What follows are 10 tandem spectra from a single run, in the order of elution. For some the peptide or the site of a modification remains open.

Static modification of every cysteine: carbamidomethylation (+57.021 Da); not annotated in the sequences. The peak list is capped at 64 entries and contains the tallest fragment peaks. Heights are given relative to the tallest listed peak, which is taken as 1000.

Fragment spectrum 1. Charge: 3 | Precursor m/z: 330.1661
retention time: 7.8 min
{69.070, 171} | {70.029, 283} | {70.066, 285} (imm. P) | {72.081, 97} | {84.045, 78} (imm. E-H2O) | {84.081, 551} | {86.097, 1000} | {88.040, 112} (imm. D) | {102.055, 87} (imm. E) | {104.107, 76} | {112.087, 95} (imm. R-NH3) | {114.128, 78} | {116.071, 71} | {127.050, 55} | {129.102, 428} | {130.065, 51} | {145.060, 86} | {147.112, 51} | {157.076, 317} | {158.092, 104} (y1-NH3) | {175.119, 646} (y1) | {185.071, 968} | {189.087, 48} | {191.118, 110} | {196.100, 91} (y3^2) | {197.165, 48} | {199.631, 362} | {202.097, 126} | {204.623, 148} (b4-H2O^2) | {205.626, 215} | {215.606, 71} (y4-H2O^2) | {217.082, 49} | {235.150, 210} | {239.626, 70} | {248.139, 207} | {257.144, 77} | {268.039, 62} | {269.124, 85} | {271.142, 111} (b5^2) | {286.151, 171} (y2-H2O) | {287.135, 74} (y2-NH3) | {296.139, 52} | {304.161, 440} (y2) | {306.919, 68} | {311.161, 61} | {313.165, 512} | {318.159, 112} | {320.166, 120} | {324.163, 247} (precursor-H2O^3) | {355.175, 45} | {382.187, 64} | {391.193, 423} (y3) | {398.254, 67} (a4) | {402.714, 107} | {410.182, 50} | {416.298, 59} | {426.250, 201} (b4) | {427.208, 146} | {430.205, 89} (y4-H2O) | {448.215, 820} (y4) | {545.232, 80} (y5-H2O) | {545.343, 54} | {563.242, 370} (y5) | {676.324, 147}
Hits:
1. RATPDGSER | 0.98
Elemental formula: C38H65N15O16 | Theoretical neutral mass: 987.4734 Da | Protein match: Hexokinase-3 (Hk3, Q3TRM8) | Precursor neutral mass: 987.476 Da

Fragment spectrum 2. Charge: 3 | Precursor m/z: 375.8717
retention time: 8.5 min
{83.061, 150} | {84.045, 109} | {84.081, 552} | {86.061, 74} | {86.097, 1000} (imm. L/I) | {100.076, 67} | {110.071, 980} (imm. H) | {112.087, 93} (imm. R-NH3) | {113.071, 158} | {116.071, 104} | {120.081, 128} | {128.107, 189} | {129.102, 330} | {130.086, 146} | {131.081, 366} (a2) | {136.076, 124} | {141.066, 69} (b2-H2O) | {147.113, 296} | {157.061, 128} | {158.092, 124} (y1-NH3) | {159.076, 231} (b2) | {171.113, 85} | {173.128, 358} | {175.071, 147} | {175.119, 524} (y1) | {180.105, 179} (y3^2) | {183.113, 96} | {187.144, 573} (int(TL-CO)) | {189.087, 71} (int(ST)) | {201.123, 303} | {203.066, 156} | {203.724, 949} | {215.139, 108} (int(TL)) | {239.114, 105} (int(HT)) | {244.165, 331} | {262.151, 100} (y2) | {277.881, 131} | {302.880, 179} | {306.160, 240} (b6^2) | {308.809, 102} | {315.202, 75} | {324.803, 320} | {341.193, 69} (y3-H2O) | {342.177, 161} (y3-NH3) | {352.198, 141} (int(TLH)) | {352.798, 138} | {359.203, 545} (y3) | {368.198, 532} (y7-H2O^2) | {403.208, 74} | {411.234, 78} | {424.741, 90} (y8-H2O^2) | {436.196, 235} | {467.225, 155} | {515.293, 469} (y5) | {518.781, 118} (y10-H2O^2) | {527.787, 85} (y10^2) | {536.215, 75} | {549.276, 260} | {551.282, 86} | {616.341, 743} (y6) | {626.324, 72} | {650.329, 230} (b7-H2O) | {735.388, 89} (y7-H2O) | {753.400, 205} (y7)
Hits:
1. ASTLHTGVPSR | 0.75
Precursor neutral mass: 1124.593 Da

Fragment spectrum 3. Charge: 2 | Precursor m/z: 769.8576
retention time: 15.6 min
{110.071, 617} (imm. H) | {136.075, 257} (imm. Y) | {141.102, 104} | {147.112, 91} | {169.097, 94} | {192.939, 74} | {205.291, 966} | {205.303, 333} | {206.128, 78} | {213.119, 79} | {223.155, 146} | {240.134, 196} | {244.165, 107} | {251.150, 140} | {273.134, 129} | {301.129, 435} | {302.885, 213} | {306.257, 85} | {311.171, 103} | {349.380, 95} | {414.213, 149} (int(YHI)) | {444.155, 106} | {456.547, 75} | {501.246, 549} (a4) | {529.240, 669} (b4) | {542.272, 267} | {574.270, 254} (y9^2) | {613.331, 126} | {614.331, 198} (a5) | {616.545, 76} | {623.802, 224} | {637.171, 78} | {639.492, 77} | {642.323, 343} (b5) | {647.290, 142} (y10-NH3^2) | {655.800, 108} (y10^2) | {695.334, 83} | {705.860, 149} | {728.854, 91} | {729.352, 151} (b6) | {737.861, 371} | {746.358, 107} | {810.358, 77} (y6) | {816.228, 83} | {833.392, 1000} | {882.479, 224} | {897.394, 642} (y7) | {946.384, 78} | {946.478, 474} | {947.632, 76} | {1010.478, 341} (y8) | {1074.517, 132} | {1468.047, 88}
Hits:
1. LDYHISVQNM[Dioxidation]MR | 0.20
2. LDYHISVQNMM[Dioxidation]R | 0.20
The fragments leave the site open.
Precursor neutral mass: 1537.701 Da

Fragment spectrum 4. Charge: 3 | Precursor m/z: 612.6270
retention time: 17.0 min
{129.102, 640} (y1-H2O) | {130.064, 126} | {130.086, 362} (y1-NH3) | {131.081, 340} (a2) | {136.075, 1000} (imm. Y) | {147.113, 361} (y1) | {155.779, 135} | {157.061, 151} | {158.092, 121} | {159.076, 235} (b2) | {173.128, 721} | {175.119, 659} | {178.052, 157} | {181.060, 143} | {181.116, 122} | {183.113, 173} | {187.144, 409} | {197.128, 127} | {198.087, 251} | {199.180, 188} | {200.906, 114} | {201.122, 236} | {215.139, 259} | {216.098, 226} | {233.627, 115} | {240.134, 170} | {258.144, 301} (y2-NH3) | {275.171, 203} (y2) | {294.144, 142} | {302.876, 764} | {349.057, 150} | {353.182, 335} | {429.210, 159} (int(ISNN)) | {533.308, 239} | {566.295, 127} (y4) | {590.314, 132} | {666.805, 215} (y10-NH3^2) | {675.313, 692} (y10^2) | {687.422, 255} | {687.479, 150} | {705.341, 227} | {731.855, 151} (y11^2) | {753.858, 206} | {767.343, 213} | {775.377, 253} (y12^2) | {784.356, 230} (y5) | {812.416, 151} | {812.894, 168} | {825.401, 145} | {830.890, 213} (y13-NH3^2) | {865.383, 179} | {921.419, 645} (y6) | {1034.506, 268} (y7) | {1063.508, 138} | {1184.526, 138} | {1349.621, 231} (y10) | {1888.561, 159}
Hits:
1. ASQSISNNLHW[Dioxidation]YQQK | 0.90
Elemental formula: C79H118N24O27 | Theoretical neutral mass: 1834.8598 Da | Protein match: Immunoglobulin kappa chain variable 5-43 (Igkv5-43, A0A0B4J1J2) | Precursor neutral mass: 1834.859 Da

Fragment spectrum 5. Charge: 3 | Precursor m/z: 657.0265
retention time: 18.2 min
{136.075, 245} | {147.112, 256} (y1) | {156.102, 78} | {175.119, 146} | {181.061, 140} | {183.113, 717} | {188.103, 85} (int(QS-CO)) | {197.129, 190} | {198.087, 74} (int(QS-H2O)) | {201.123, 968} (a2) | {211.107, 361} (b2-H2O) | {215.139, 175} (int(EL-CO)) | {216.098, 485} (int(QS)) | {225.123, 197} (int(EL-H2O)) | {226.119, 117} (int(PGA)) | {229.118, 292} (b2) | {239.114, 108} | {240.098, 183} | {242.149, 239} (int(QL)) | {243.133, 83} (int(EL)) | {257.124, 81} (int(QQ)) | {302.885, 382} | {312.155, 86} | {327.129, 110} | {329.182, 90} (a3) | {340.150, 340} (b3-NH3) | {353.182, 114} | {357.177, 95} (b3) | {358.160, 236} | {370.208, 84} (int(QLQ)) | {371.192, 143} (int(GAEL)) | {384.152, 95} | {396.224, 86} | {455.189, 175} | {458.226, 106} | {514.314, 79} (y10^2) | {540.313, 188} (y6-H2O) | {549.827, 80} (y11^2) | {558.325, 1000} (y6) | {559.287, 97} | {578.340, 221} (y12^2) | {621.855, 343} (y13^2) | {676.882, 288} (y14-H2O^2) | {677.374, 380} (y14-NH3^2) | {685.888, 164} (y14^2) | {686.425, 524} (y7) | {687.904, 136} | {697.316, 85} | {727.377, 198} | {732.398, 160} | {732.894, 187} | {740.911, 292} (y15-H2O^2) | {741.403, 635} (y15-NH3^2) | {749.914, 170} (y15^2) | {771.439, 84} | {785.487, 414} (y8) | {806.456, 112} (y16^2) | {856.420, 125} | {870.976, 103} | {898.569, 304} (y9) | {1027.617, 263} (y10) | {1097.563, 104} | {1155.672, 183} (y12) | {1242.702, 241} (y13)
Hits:
1. EVQLQQSGAELVKPGASVK via the M+1 peak | 0.85
2. EVQLQESGAELVKPGASVK | 0.05
Elemental formula: C85H146N24O29 | Theoretical neutral mass: 1967.0688 Da | Precursor neutral mass: 1968.058 Da (M+1 peak)

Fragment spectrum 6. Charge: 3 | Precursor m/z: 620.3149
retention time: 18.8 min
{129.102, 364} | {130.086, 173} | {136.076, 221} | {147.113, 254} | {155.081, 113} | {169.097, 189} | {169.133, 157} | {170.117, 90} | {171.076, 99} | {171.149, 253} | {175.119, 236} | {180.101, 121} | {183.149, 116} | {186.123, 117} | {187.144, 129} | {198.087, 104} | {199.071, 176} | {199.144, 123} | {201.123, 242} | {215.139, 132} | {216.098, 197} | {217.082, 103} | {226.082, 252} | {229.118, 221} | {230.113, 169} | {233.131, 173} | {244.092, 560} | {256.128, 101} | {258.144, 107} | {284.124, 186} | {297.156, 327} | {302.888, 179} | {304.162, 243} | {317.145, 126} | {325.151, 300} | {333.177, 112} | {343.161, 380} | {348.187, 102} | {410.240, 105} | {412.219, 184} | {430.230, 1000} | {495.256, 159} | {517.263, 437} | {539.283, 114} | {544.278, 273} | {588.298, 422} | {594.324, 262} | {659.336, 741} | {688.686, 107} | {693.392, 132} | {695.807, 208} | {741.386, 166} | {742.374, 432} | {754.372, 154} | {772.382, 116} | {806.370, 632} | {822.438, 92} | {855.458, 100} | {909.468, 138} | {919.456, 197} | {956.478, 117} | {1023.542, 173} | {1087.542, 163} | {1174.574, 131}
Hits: unknown
Precursor neutral mass: 1857.923 Da

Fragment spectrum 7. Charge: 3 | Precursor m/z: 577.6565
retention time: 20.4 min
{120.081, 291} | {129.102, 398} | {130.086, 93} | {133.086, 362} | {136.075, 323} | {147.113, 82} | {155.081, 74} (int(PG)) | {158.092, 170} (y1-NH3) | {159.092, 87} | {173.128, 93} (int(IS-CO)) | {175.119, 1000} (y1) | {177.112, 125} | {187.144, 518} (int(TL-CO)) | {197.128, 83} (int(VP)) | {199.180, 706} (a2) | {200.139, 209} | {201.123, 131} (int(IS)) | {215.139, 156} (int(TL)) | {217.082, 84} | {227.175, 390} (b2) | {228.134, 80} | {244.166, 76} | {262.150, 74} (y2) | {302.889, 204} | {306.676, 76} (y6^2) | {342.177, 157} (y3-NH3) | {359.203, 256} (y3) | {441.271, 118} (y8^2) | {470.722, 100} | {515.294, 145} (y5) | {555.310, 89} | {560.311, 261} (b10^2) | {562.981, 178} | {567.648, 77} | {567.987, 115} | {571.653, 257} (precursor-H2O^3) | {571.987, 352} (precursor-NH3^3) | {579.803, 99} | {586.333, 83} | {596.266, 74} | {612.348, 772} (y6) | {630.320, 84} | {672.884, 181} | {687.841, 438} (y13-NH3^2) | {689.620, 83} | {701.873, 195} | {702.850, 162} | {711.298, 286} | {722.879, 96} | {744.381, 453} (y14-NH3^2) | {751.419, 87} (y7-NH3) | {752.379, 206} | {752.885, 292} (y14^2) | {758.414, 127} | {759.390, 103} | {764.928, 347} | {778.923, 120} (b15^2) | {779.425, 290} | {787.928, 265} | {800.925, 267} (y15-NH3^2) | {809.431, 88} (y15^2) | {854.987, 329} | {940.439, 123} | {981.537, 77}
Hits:
1. LLISEGNTLRPGVPSR with a sodium ion in place of a proton (+21.982 Da); the site is not settled | 0.90
Precursor neutral mass: 1729.948 Da

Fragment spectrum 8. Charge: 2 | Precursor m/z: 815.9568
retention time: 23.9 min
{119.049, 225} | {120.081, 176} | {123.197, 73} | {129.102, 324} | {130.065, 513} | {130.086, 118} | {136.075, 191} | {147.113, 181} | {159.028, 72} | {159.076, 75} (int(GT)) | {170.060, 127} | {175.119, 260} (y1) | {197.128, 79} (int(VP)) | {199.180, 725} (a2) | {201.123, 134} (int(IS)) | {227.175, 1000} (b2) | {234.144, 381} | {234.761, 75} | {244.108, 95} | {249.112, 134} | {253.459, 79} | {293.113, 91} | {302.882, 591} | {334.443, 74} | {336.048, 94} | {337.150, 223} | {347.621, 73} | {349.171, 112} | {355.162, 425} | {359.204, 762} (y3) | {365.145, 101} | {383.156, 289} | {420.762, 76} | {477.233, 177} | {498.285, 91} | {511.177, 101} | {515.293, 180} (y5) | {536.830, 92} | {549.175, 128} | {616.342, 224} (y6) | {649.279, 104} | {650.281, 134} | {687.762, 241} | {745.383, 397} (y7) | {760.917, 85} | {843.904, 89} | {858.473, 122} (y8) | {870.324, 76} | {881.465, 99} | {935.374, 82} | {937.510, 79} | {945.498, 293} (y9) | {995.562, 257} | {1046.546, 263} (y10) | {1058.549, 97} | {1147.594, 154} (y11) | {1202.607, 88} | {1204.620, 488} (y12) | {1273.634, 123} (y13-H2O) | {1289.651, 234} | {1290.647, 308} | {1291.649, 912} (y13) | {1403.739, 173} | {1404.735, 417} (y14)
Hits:
1. LLISGTTSLETGVPSR | 0.75
Precursor neutral mass: 1629.899 Da

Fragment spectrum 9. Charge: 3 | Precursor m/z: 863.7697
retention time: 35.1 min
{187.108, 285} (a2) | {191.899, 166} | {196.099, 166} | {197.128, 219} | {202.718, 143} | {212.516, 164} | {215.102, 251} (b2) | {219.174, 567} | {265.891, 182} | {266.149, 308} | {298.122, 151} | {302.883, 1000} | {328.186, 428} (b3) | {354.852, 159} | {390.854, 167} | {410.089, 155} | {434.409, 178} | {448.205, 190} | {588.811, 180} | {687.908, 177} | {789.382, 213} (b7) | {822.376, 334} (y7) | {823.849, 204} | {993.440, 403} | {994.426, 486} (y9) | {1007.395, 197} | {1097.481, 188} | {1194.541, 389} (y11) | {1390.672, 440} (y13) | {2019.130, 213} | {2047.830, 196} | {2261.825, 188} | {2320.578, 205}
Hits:
1. DVLMTQTPLSLPVSLGDQ[Deamidated]ASISCR | 0.85
Elemental formula: C109H185N29O39S2 | Theoretical neutral mass: 2588.2826 Da | Precursor neutral mass: 2588.287 Da

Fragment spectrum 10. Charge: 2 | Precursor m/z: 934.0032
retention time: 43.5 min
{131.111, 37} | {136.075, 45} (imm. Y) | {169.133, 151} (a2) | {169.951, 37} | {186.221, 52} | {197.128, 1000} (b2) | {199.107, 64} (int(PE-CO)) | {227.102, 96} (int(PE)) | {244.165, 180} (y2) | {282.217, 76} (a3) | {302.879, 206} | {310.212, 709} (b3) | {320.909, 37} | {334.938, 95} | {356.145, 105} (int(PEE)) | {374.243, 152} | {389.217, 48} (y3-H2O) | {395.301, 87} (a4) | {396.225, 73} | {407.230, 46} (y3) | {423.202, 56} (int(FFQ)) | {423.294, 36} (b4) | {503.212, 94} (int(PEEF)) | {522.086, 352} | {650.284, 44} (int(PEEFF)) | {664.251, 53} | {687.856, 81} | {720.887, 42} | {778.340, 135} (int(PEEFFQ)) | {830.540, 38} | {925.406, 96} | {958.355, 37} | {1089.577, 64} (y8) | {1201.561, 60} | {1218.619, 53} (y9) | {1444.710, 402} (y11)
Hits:
1. [Delta:H(2)C(2)]-LGLIPEEFFQFLYPK | 0.85
Theoretical neutral mass: 1865.9968 Da | Protein match: ATP synthase peripheral stalk subunit b, mitochondrial (Atp5pb, Q9CQQ7) | Precursor neutral mass: 1865.992 Da

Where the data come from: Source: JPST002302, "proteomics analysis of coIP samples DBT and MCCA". The origin of the sample is Mus musculus. The sample: treatment: IgG control pull-down. The protein sample was treated with trypsin for digestion. Mass spectrometer Q Exactive, fragmentation HCD.